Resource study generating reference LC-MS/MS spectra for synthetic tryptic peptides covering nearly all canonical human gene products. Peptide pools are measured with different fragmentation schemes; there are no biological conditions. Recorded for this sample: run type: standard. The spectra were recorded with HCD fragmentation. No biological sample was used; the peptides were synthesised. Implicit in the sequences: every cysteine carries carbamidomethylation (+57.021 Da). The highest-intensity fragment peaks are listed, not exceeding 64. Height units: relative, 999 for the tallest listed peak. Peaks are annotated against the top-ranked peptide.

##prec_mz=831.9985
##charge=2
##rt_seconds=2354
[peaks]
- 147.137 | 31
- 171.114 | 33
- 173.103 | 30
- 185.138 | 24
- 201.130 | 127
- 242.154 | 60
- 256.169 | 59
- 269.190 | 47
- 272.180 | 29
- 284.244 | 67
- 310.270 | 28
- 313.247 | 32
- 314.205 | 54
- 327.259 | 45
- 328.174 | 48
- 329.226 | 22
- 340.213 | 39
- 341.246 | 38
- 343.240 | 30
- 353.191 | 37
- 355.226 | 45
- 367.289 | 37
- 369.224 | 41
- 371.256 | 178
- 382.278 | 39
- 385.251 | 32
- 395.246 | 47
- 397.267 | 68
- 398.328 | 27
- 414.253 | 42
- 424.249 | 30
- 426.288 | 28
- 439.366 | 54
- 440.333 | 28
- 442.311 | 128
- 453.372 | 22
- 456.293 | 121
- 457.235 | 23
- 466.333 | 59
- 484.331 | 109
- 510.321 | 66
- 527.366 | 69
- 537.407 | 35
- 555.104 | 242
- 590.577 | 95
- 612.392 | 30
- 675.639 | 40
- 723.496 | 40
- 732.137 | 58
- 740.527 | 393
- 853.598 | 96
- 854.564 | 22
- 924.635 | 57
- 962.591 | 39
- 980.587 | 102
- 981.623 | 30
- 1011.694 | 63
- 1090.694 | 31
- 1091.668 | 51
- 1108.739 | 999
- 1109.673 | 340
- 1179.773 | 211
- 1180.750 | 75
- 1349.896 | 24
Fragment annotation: y11-H2O = 1090.694; y11-NH3 = 1091.668
First choice: AELGLAPSALPAGRVIK
P(correct): 0.60